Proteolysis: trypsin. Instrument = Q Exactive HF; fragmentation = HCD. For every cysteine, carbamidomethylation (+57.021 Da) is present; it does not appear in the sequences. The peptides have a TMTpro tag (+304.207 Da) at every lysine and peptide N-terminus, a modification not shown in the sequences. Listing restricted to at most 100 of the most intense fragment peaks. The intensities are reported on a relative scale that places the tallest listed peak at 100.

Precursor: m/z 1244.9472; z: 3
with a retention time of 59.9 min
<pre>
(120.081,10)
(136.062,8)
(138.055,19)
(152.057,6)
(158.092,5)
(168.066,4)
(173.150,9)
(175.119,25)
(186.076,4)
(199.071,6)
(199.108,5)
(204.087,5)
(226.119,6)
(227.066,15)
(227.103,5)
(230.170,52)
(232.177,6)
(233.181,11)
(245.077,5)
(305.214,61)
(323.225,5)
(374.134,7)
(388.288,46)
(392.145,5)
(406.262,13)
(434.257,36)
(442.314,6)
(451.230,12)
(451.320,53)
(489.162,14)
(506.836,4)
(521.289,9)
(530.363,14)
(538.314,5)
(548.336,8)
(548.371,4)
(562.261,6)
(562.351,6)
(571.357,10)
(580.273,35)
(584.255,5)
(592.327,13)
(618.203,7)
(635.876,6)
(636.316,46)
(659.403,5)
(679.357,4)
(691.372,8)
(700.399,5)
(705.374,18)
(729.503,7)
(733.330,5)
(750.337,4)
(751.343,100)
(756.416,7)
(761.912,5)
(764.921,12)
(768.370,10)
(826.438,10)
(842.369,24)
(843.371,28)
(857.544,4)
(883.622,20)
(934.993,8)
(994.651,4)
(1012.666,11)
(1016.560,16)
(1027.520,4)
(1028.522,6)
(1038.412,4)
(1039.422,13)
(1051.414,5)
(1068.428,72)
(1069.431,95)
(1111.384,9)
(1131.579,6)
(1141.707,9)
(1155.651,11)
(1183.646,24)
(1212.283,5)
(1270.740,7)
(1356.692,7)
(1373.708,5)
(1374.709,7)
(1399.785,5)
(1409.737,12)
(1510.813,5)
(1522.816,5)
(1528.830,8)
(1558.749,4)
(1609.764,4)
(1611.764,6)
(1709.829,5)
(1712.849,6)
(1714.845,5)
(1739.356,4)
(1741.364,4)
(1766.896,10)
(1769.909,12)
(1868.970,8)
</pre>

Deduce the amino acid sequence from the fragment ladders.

From precursor m/z 1244.9472 and charge 3+, the neutral mass comes to 3731.820 Da.

y fragments, read from the C-terminus, starting with one water and one proton (19.018):
y1 451.320: +432.302 = K(+304.21)
y2 883.622: +432.302 = K(+304.21)
y3 1012.666: +129.044 = E
y4 1141.707: +129.041 = E
y5 1270.740: +129.033 = E
y6 1399.785: +129.045 = E
y7 1528.830: +129.045 = E
The whole peptide (MH+) lies 2204.00 above the last y ion, matching a gap that this step does not resolve

For the b series, read from the N-terminus and start from a proton (1.007):
b1 434.257: +433.250 = E with the terminal +304.21
b2 521.289: +87.032 = S
b3 636.316: +115.027 = D
b4 751.343: +115.027 = D
b5 1183.646: +432.303 = K(+304.21)
b7 1409.737: +226.091 = possibly E + P
b8 1522.816: +113.079 = L/I
b10 1766.896: +244.080 = possibly D + E, or M(+15.99) + P

The complement of y 1528.830 lies 438.11 from b 1766.896: a gap that this step does not resolve

Reading, N- to C-terminus: ESDDK{226.091}L{244.080}{438.11}EEEEEKK (unresolved stretches are given as masses). L = Leu or Ile.

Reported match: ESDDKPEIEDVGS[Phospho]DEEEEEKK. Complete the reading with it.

226.091: PE, 226.095 by calculation
244.080: ED, 244.070 by calculation
438.11: VGS[Phospho]D, 438.115 by calculation
Total: 3731.830 Da calculated, 3731.820 Da from the precursor.

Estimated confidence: near certain
Assigned peaks: 751.343 is b(4) | 305.214 is whole tag | 451.320 is y(1) | 636.316 is b(3) | 434.257 is b(1) | 1183.646 is b(5) | 883.622 is y(2) | 705.374 is b(7)^2 | 406.262 is a(1) | 592.327 is b(5)^2 | 1769.909 is y(10)-98 | 1409.737 is b(7) | 764.921 is y(7)^2 | 1155.651 is a(5) | 1012.666 is y(3) | 1766.896 is b(10) | 826.438 is b(9)^2 | 571.357 is y(4)^2 | 1141.707 is y(4) | 521.289 is b(2) | 1868.970 is y(11)-98 | 934.993 is y(11)-98^2 | 1528.830 is y(7) | 1270.740 is y(5) | 442.314 is y(2)^2 | 562.351 is y(4)-18^2 | 635.876 is y(5)^2 | 1212.283 is precursor-98^3 | 761.912 is b(8)^2 | 733.330 is b(4)-18 | 1399.785 is y(6) | 659.403 is int KPE | 1510.813 is y(7)-18 | 1522.816 is b(8) | 584.255 is int PEIED | 700.399 is y(6)^2 | 994.651 is y(3)-18 | 506.836 is y(3)^2